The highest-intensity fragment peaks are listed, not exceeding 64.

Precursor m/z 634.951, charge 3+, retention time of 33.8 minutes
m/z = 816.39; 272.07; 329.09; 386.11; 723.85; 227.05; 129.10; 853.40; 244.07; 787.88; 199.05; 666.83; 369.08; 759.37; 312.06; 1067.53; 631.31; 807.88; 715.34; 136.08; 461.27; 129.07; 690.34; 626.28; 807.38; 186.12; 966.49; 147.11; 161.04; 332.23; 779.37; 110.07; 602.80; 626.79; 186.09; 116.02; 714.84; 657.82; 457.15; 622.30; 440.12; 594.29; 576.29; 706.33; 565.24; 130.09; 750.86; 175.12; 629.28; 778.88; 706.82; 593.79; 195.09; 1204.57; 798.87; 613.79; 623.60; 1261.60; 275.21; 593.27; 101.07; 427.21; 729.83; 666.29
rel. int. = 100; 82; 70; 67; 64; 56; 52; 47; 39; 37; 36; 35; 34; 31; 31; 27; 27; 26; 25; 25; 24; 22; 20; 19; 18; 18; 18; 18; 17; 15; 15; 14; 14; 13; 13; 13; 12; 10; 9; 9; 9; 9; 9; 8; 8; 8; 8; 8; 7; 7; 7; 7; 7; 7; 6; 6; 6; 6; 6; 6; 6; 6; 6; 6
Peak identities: 147.11 [y1 +K], 275.21 [y2 +K], 332.23 [y3 +G], 461.27 [y4 +E], 576.29 [y5 +D], 690.34 [y6 +N], 853.40 [y7 +Y], 427.21 [y7^2], 966.49 [y8 +I], 1067.53 [y9 +T], 602.80 [y10^2 +H], 631.31 [y11^2 +G], 666.83 [y12^2 +A], 723.85 [y13^2 +N], 759.37 [y14^2 +A], 787.88 [y15^2 +G], 816.39 [y16^2 +G], 272.07 [b2 +C[Carbamidomethyl]Q[Ammonia-loss]], 329.09 [b3 +G], 386.11 [b4 +G], 457.15 [b5 +A], 129.10 [y1-18], 130.09 [y1-17], 593.79 [y10-18^2], 594.29 [y10-17^2], 622.30 [y11-18^2], 657.82 [y12-18^2], 714.84 [y13-18^2], 715.34 [y13-17^2], 750.86 [y14-17^2], 778.88 [y15-18^2], 779.37 [y15-17^2], 807.38 [y16-18^2], 807.88 [y16-17^2], 312.06 [b3-17], 369.08 [b4-17], 440.12 [b5-17], 244.07 [a2], 629.28 [prec-17^3], 101.07 [GA-28 internal], 129.07 [GA internal], 186.09 [AN internal], 186.12 [GK internal], 195.09 [GH internal], 110.07 [H immonium], 136.08 [Y immonium]
First choice: C[Carbamidomethyl]Q[Ammonia-loss]GGANAGHTIYNDEGKK
Probability correct: 90%
Modified residues: carbamidomethylation on C1 and ammonia loss on Q2
Molecular formula: C78H119N25O29S
Theoretical neutral mass: 1901.8326 Da
Taxon: Marchantia polymorpha
Measured neutral mass: 1901.831 Da

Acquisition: The specimen is from Marchantia polymorpha. Experimental condition: run type: fraction series; material: thallus with rhizoids; pooled conditions: Tak-1, Tak-2, Mpfer-1, Mpmri-1; extract: strong cation exchange fractionation; fraction: SCX fraction 8. The proteins had been digested by trypsin. Spectra were acquired by HCD fragmentation; the instrument was Q Exactive Plus.